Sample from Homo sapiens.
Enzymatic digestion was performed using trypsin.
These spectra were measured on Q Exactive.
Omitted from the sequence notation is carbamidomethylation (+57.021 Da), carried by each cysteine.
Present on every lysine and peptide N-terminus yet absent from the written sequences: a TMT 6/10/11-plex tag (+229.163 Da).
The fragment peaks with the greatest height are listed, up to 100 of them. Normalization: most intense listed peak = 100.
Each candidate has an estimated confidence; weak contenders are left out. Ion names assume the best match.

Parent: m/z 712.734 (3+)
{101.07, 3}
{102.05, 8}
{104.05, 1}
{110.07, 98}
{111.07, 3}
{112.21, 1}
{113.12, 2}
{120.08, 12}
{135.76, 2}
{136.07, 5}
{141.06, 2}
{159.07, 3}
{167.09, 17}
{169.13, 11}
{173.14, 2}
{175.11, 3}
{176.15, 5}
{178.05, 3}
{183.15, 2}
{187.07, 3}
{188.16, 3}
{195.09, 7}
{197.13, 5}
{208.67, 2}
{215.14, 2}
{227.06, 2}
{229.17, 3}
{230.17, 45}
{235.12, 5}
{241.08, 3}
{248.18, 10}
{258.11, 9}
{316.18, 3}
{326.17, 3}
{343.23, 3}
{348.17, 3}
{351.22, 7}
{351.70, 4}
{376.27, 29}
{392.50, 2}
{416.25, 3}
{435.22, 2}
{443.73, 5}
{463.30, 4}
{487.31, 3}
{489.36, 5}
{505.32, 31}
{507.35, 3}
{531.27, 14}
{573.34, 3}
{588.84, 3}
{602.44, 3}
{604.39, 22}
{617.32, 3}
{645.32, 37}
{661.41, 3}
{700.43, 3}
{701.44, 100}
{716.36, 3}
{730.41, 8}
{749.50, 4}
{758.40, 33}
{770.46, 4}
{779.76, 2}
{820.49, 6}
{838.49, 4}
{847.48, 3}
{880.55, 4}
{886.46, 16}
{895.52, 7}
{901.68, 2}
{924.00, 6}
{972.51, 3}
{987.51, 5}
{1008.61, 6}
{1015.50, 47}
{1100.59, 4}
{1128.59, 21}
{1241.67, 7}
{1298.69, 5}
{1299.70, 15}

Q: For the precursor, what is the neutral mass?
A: Using (m/z − 1.00728) × 3, the mass is 2135.180 Da.

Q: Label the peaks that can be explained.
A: H immonium 110.07, internal GH-CO 167.09, internal GH 195.09, internal PV 197.13, tag ion 230.17, internal HP 235.12, internal QE 258.11, internal PVE 326.17, y4^2 351.22, y1 376.27, b1 416.25, y2-H2O 487.31, y2 505.32, b2 531.27, y3 604.39, a3 617.32, b3 645.32, y4 701.44, a4 730.41, b4 758.40, y5-H2O 820.49, y5 838.49, b5 886.46, y6 895.52, a6 987.51, y7 1008.61, b6 1015.50, a7 1100.59, b7 1128.59, b8 1241.67, b9 1298.69

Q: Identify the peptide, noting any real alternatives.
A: WDNIQELLGHPVEK
Certainty: 0.99
Next best: -

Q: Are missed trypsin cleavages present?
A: None were missed.